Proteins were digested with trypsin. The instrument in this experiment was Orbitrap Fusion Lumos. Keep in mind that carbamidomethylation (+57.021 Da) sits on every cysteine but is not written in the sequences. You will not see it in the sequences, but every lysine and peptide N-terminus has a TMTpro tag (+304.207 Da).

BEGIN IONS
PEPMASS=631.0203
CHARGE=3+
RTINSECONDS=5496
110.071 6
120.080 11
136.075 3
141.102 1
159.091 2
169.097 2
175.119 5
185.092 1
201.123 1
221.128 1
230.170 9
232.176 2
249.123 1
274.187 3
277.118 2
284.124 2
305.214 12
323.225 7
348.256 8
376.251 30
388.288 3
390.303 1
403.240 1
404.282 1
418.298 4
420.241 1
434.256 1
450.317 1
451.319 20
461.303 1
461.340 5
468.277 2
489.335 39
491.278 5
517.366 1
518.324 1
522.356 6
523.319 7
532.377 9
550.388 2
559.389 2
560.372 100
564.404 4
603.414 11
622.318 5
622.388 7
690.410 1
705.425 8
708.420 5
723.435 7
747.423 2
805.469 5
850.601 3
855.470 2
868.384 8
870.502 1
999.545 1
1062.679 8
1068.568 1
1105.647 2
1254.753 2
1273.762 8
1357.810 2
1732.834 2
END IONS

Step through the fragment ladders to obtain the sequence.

Charge 3+ and m/z 631.0203 put the neutral mass of the precursor at 1890.039 Da.

y series read C-terminus first; origin at water plus a proton (19.018):
y1 451.319: +432.301 = K(+304.21)
y2 522.356: +71.037 = A
y? 708.420: +186.064 = tentatively W, or A + D, or E + G, order unknown
y? 805.469: +97.049 = P
From the last y ion to the intact peptide (MH+): 1085.58 = an unresolved gap

Reading from the N-terminal end, the b series starts at a proton (1.007):
b1 376.251: +375.244 = A with the terminal +304.21
b2 523.319: +147.068 = F
b3 622.388: +99.069 = V
b4 723.435: +101.047 = T
b5 870.502: +147.067 = F
b6 999.545: +129.043 = E

From b 999.545, y 805.469 and the neutral mass: 87.04 = S

These steps get as far as AFVTFESP<186.064>AK, leaving the gaps open.

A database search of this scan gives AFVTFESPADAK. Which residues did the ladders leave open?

AD accounts for the 186.064 gap (calc. 186.064).
The whole peptide comes to 1890.038 Da, against 1890.039 measured.

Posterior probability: 99%
Marked peaks:
451.319,y1
522.356,y2
708.420,y4
805.469,y5
403.240,y5^2
376.251,b1
523.319,b2
622.388,b3
723.435,b4
870.502,b5
999.545,b6
690.410,y4-H2O
705.425,b4-H2O
1068.568,b7-H2O
348.256,a1
284.124,int. PAD
120.080,immonium F
305.214,intact tag